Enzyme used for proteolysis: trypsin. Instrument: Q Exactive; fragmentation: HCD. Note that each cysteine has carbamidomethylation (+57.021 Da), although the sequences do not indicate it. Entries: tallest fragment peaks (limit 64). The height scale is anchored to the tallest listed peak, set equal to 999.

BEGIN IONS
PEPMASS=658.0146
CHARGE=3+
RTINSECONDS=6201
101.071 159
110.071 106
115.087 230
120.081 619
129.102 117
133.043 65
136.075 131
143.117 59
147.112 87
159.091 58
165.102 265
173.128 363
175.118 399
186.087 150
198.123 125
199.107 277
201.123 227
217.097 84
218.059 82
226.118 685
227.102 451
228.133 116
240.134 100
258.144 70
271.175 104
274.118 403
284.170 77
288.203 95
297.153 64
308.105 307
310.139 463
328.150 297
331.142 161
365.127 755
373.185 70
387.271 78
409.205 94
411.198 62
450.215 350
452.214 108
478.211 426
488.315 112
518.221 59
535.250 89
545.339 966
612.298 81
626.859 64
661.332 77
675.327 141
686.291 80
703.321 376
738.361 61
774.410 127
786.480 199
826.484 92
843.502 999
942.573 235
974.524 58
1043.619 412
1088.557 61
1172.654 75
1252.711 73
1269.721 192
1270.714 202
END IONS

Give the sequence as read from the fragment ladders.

The precursor m/z of 658.0146 at charge 3+ translates to a neutral mass of 1971.022 Da.

The y series is read from the C-terminus and starts from water plus a proton (19.018):
y1 175.118: +156.100 = R
y2 288.203: +113.085 = L/I
y3 387.271: +99.068 = V
y4 488.315: +101.044 = T
y5 545.339: +57.024 = G
y7 786.480: +241.141 = possibly L/I + Q (order not shown)
y8 843.502: +57.022 = G
y9 942.573: +99.071 = V
y10 1043.619: +101.046 = T
y11 1172.654: +129.035 = E
y12 1269.721: +97.067 = P
MH+ - last y ion: 702.31 = residues left unassigned

We read the b series from the N-terminus, starting from a proton (1.007):
b2 308.105: +307.098 = possibly C(+57.02) + F (order not shown)
b3 365.127: +57.022 = G
b4 478.211: +113.084 = L/I
b6 703.321: +225.110 = possibly P + Q (order not shown)

These singly charged ions give only part of the sequence: <307.098>GL<225.110>PETVG<241.141>GTVLR. Each L may be isoleucine.

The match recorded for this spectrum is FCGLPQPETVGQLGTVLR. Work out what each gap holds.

- FC[Carbamidomethyl]: calculated 307.099, observed 307.098
- PQ: calculated 225.111, observed 225.110
- QL: calculated 241.143, observed 241.141
Its calculated mass is 1971.025 Da, and the precursor gives 1971.022.

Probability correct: 99%
Ion assignments: 101.071 is Q immonium; 120.081 is F immonium; 133.043 is C(cam) immonium; 173.128 is internal TV-28; 175.118 is y1; 186.087 is internal GQ; 198.123 is internal PQ-28; 199.107 is internal PE-28; 201.123 is internal TV; 218.059 is internal CG; 226.118 is internal PQ; 227.102 is internal PE; 240.134 is internal TVG-18; 258.144 is internal TVG; 271.175 is y2-17; 288.203 is y2; 308.105 is b2; 310.139 is internal PET-18; 328.150 is internal PET; 331.142 is internal CGL; 365.127 is b3; 387.271 is y3; 450.215 is a4; 452.214 is internal PQPE; 478.211 is b4; 488.315 is y4; 545.339 is y5; 612.298 is internal PETVGQ; 675.327 is a6; 686.291 is b6-17; 703.321 is b6; 786.480 is y7; 826.484 is y8-17; 843.502 is y8; 942.573 is y9; 1043.619 is y10; 1172.654 is y11; 1269.721 is y12; 1270.714 is y12 13C